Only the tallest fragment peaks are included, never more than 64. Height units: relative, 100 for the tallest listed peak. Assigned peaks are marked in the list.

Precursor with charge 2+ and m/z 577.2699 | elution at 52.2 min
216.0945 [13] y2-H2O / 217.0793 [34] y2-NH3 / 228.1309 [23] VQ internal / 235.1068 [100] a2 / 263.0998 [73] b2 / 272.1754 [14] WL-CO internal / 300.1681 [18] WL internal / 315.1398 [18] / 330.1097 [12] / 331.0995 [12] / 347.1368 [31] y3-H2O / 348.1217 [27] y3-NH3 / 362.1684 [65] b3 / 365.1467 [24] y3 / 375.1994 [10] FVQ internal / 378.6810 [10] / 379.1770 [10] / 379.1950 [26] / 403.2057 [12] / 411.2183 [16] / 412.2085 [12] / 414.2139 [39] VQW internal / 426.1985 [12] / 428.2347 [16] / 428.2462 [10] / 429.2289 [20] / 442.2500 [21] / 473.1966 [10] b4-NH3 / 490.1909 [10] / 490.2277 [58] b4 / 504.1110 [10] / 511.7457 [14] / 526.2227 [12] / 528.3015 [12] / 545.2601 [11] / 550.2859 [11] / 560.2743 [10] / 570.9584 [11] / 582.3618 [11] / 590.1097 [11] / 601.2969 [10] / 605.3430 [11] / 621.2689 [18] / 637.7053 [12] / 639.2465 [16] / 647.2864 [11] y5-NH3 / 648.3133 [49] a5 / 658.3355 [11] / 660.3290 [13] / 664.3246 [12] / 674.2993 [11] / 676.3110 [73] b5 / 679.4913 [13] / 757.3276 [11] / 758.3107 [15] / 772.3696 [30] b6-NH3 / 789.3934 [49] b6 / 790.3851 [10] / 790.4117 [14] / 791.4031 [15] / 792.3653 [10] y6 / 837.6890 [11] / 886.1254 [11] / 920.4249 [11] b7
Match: DFVQWLMNT
Estimated probability: 99%
Modifications: none
Theoretical neutral mass: 1152.5274 Da
Mass error: -1.8 ppm
Matched intensity: 59%
Bonds covered: 6 of 8
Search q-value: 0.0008
Protein's organism: Mus musculus
Order taken from the database: D1-F2, N8-T9

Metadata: The biological source of the sample is Mus musculus. Digestion enzyme: none used. Acquisition instrument: timsTOF HT.